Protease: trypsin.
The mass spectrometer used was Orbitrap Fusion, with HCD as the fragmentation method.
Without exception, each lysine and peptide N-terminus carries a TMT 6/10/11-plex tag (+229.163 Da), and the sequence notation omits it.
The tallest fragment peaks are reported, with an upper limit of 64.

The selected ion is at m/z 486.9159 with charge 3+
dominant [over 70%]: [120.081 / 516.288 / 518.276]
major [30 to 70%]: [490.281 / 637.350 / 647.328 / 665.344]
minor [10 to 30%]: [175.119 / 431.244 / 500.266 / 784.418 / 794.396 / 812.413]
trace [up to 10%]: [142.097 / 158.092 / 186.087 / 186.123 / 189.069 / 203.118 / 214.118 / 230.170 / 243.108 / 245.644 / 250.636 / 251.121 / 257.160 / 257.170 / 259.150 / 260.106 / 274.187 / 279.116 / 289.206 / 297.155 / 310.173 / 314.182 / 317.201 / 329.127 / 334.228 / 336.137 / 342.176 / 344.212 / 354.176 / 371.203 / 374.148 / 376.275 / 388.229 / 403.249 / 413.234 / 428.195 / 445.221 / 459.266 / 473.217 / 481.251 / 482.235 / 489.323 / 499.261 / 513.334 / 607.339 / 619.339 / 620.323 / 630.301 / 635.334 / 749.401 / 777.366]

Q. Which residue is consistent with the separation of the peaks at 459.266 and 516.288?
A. That is a gap of 57.022, so it matches glycine (G) (residue mass 57.021).

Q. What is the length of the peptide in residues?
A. The peptide has 11 residues.

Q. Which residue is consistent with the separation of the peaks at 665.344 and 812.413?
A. The separation is 147.069, consistent with phenylalanine (F) at residue mass 147.068.

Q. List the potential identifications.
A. SNSFFMGANVR
ID confidence: high, 99%

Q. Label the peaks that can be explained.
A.
y1 175.119
y2 274.187
y3 388.229
y4 459.266
y5 516.288
y6 647.328
y7 794.396
b1 317.201
b2 431.244
b3 518.276
b4 665.344
b5 812.413
y1-NH3 158.092
y2-NH3 257.160
y3-NH3 371.203
y5-NH3 499.261
y6-NH3 630.301
y7-NH3 777.366
b2-H2O 413.234
b3-H2O 500.266
a1 289.206
a2 403.249
a3 490.281
a4 637.350
a5 784.418
internal-AN 186.087
internal-NV-CO 186.123
internal-MG 189.069
internal-NV 214.118
internal-GAN 243.108
internal-FM-CO 251.121
internal-MGA 260.106
internal-FM 279.116
internal-FMG 336.137
internal-GANV 342.176
internal-MGAN 374.148
imm(F) 120.081
cleaved tag 230.170

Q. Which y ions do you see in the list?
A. y1, y2, y3, y4, y5, y6 and y7.